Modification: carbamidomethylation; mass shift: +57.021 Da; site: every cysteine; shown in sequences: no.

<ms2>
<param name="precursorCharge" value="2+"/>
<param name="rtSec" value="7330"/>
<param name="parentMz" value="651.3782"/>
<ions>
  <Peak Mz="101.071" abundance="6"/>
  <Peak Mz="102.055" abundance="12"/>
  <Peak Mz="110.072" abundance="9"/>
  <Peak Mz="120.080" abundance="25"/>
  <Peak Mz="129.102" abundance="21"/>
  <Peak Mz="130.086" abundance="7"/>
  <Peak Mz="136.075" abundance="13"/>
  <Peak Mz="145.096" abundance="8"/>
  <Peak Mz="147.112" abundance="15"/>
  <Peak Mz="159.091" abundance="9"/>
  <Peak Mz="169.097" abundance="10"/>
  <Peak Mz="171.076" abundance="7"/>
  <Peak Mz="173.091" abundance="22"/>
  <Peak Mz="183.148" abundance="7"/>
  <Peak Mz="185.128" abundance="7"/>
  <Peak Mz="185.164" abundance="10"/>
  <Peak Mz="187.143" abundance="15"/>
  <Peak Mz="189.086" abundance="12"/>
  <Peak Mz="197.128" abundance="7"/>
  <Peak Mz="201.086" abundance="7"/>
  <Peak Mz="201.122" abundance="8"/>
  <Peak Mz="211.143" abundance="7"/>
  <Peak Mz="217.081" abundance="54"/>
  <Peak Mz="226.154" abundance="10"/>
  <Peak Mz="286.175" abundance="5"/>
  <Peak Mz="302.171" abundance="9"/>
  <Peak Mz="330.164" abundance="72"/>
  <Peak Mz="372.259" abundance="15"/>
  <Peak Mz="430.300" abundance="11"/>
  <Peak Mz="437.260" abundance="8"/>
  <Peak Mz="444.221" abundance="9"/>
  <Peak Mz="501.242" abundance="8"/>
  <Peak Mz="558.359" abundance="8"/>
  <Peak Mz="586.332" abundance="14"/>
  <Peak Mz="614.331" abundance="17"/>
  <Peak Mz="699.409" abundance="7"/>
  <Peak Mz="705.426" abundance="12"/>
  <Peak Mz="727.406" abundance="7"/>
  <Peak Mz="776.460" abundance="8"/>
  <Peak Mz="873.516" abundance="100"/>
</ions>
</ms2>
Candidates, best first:
  TDLVPAFQGLLK: 99%
Mods: none; Molecular formula: C61H100N14O17; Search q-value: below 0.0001; Protein's organism: Mytilus edulis; Measured neutral mass: 1300.742 Da
What each peak is: 147.112 [y1], 430.300 [y4], 558.359 [y5], 705.426 [y6], 776.460 [y7], 873.516 [y8], 437.260 [y8^2+], 217.081 [b2], 330.164 [b3], 129.102 [y1-H2O], 130.086 [y1-NH3], 189.086 [a2], 302.171 [a3], 169.097 [internal PA], 197.128 [internal VP], 444.221 [internal PAFQ], 501.242 [internal PAFQG], 614.331 [internal PAFQGL], 101.071 [Q immonium], 120.080 [F immonium]

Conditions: The sample analysed here came from Mytilus edulis. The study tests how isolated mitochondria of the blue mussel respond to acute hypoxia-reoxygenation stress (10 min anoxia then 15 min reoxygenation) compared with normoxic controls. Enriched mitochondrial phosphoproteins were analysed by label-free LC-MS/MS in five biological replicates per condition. Sample conditions: material: digestive gland mitochondria; extract: phosphoprotein enrichment; treatment: hypoxia-reoxygenation (10 min anoxia, 15 min reoxygenation). Enzyme: trypsin. Acquisition instrument: Q Exactive.